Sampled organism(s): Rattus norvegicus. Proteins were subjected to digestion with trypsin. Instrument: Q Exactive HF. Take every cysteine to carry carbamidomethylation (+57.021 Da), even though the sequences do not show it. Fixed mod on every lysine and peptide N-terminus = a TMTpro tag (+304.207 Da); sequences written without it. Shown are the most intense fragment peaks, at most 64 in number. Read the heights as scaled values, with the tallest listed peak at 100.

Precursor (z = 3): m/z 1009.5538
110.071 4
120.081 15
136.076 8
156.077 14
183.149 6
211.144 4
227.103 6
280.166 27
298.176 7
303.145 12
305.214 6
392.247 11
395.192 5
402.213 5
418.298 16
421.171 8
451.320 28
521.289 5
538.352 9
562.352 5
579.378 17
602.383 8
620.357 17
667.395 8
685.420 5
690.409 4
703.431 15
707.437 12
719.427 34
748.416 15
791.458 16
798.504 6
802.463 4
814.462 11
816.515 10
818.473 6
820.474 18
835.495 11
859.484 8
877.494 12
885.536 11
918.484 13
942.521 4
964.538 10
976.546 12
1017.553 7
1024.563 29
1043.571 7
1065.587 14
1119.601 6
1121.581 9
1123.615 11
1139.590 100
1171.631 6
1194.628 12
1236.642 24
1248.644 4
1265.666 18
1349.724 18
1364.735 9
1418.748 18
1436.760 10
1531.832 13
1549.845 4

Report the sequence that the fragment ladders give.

Given a precursor m/z of 1009.5538 and a charge of 3+, the neutral mass equals 3025.640 Da.

For the y series, read from the C-terminus and start from water plus a proton (19.018):
y1 451.320: +432.302 = K(+304.21)
y2 579.378: +128.058 = Q
y3 707.437: +128.059 = Q
y4 835.495: +128.058 = Q
y5 964.538: +129.043 = E
y6 1065.587: +101.049 = T
y7 1194.628: +129.041 = E
y8 1265.666: +71.038 = A
y9 1364.735: +99.069 = V
Step from the last y ion to MH+: 1661.91 = a stretch of undetermined residues

b ions read from the N-terminal end; the starting point is a proton (1.007):
b2 521.289: +520.282 = possibly D + T, or E + S, after taking off the terminal +304.21
b3 620.357: +99.068 = V
b4 719.427: +99.070 = V
b5 820.474: +101.047 = T
b6 877.494: +57.020 = G
b7 1024.563: +147.069 = F
b8 1139.590: +115.027 = D
b9 1236.642: +97.052 = P
b10 1349.724: +113.082 = L/I
b11 1436.760: +87.036 = S
b12 1549.845: +113.085 = L/I

Given the precursor mass, the b ion at 1549.845 and the y ion at 1364.735 break bonds that are 113.07 apart: L/I

The steps fix [gap 520.282]VVTGFDPLSLLVAETEQQQK, where a mass stands for residues that they leave open. L stands for leucine or isoleucine, which have the same mass.

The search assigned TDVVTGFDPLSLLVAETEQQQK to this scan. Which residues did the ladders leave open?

[TMTpro]-TD weighs 520.282, for the gap of 520.282.
Total: 3025.647 Da calculated, 3025.640 Da from the precursor.

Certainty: 99%
Fragment annotation:
451.320 → y1
579.378 → y2
707.437 → y3
835.495 → y4
964.538 → y5
1065.587 → y6
1194.628 → y7
1265.666 → y8
1364.735 → y9
521.289 → b2
620.357 → b3
719.427 → b4
820.474 → b5
877.494 → b6
1024.563 → b7
1139.590 → b8
1236.642 → b9
1349.724 → b10
1436.760 → b11
1549.845 → b12
562.352 → y2-NH3
690.409 → y3-NH3
818.473 → y4-NH3
1248.644 → y8-NH3
802.463 → b5-H2O
859.484 → b6-H2O
1121.581 → b8-H2O
1418.748 → b11-H2O
1531.832 → b12-H2O
183.149 → int. PL-CO
211.144 → int. PL
280.166 → int. PLS-H2O
298.176 → int. PLS
421.171 → int. TGFD
120.081 → immonium F
305.214 → whole tag